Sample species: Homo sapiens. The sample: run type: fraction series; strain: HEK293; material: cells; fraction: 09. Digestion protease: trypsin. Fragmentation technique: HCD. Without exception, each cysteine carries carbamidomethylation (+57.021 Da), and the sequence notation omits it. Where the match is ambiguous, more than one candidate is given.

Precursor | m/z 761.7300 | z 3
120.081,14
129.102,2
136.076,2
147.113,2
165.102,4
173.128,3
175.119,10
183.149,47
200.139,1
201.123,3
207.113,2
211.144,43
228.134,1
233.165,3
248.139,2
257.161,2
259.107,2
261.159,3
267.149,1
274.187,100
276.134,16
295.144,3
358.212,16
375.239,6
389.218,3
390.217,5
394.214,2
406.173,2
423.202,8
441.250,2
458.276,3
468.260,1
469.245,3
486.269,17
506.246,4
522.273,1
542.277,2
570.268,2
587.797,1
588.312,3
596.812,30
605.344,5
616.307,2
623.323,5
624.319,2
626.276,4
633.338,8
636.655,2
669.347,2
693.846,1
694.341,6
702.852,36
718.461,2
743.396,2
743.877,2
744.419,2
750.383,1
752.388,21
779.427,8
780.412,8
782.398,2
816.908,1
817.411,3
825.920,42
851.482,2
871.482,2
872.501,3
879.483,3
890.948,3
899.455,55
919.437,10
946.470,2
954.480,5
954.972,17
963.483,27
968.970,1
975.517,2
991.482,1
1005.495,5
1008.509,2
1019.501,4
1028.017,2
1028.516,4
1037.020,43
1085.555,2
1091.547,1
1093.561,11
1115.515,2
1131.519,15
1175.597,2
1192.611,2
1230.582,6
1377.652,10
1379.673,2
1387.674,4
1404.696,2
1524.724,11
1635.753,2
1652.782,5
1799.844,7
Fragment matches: y1 +R = 175.119, y2 +V = 274.187, y3 +D = 389.218, y5 +HP = 623.323, y6 +R = 779.427, y6^2 = 390.217, y10 = 1192.611, y10^2 = 596.812, y12 +PD = 1404.696, y12^2 = 702.852, y13^2 +V = 752.388, y14^2 +F = 825.920, y16^2 +QF = 963.483, y17^2 +F = 1037.020, y18^2 +L = 1093.561, b2 +PL = 211.144, b3 +F = 358.212, b4 +Q = 486.269, b5 +F = 633.338, b6 +F = 780.412, b7 +V = 879.483, b9 +PD = 1091.547, b15^2 = 899.455, b17^2 +PD = 1005.495, y2-NH3 = 257.161, y10-NH3 = 1175.597, y12-NH3 = 1387.674, y12-H2O^2 = 693.846, y12-NH3^2 = 694.341, y13-NH3^2 = 743.877, y14-H2O^2 = 816.908, y14-NH3^2 = 817.411, y16-H2O^2 = 954.480, y16-NH3^2 = 954.972, y17-H2O^2 = 1028.017, b4-H2O = 468.260, b4-NH3 = 469.245, b5-NH3 = 616.307, b15-NH3^2 = 890.948, a2 = 183.149, a4 = 458.276, a5 = 605.344, a7 = 851.482, int LN-CO = 200.139, int LN = 228.134, int LF-CO = 233.165, int FQ-CO = 248.139, int LF = 261.159, int FF-CO = 267.149, int FQ = 276.134, int FF = 295.144, int FFV = 394.214, int FQF = 423.202, int DRHP = 506.246, int QFFV = 522.273, int FQFF = 570.268, int PDALND = 626.276, Imm-F = 120.081
Putative peptide: PLFQFFVPDALNDRHPDVR (confidence 99%)
Mods: none | Molecular formula: C106H155N29O28 | Calculated monoisotopic mass: 2282.1596 Da | Mass error: +3.7 ppm | Cleavages seen: 14 of 18 | From protein: Stalled ribosome sensor GCN1 (GCN1, Q92616) | Position in protein: 1255-1273 | Protein's organism: Homo sapiens | Precursor neutral mass: 2282.168 Da | Residues the ladder does not order: P8-D9, A10-D13